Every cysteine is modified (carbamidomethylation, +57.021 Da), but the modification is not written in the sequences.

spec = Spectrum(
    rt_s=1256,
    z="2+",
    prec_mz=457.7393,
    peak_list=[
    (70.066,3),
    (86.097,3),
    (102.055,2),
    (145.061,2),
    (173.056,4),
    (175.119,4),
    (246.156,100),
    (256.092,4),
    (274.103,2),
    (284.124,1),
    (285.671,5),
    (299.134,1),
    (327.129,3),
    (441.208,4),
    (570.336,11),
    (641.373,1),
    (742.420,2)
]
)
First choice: [Carbamyl]-ETAPAVQR (99%)
Modifications: carbamylation on the N-terminus; Calculated monoisotopic mass: 913.4617 Da; Mass error: +2.5 ppm; Intensity explained: 28%; Protein: MYND-type zinc finger-containing chromatin reader ZMYND8 (ZMYND8, Q9ULU4); Protein positions: 809-816; Organism: Homo sapiens; Neutral mass: 913.464 Da; Residues the ladder does not order: P4-Q7
Fragment matches: 70.066 [Imm-P], 102.055 [Imm-E], 145.061 [a1], 173.056 [b1], 175.119 [y1], 256.092 [b2-H2O], 274.103 [b2], 285.671 [y5²⁺], 327.129 [b3-H2O], 570.336 [y5], 641.373 [y6], 742.420 [y7]

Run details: Sample: Homo sapiens. The sample: strain: U2OS; treatment: hydroxyurea; time: 24 h; extract: His10-SUMO-2 conjugate purification (denaturing). Cleavage enzyme: trypsin. Fragmented using HCD.